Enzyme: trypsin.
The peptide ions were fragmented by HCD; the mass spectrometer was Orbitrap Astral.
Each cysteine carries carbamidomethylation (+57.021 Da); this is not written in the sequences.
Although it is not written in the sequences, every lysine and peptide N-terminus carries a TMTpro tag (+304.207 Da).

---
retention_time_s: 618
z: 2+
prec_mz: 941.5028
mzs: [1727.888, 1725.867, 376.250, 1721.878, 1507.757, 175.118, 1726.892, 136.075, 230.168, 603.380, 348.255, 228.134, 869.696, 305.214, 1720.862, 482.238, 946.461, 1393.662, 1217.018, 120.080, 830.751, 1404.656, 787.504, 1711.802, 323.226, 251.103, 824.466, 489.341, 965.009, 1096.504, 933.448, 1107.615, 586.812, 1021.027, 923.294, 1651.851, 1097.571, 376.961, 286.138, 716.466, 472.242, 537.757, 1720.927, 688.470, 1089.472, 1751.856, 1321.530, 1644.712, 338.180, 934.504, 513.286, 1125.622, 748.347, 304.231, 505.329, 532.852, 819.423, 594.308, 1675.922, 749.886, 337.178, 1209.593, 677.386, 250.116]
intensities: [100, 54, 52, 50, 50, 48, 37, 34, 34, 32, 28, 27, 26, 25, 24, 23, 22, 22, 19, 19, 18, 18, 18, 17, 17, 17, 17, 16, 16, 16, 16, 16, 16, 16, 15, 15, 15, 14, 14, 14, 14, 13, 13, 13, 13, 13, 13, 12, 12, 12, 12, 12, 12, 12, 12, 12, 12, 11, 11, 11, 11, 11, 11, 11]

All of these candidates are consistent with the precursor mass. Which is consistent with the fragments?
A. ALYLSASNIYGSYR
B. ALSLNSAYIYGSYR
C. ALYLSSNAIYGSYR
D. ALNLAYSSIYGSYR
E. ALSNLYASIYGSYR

Best fit: D

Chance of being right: 0.99
Peak identities: {"136.075": "immonium Y", "175.118": "y1+", "305.214": "tag ion", "338.180": "y2+", "348.255": "a1+", "376.250": "b1+", "482.238": "y4+", "489.341": "b2+", "603.380": "b3+", "688.470": "a4+", "716.466": "b4+", "787.504": "b5+", "1107.615": "b8-NH3+", "1393.662": "y12+"}